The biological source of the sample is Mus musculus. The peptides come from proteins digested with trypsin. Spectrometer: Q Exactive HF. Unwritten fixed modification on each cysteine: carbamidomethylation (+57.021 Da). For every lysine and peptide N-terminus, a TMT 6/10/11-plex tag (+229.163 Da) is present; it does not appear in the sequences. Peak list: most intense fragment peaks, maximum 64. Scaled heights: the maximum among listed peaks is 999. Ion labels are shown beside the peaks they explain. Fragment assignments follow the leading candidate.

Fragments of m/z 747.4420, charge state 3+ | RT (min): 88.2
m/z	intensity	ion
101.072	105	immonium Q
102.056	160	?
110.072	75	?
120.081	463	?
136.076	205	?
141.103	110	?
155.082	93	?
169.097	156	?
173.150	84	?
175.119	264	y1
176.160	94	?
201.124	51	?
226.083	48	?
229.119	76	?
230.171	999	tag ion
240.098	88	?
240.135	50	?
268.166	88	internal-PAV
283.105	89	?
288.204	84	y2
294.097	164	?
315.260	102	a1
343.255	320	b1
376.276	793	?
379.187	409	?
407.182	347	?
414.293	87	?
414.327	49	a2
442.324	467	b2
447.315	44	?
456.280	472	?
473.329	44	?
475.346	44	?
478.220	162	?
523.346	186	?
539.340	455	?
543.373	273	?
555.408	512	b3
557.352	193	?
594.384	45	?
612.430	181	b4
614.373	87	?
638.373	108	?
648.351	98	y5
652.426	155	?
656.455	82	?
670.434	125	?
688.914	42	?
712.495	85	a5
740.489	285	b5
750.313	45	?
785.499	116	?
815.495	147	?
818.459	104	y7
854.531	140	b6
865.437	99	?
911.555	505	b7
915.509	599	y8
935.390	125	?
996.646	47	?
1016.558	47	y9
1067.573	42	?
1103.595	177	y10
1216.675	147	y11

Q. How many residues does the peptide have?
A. A total of 19 residues.

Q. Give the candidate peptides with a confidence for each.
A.
1. LVIGQNGILSTPAVSCIIR [firm, 99%]

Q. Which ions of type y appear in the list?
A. y1, y2, y5, y7, y8, y9, y10 and y11.

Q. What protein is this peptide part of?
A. Phosphoglucomutase-1 (Pgm1, Q9D0F9), residues 86 to 104.

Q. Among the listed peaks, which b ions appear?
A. b1, b2, b3, b4, b5, b6 and b7.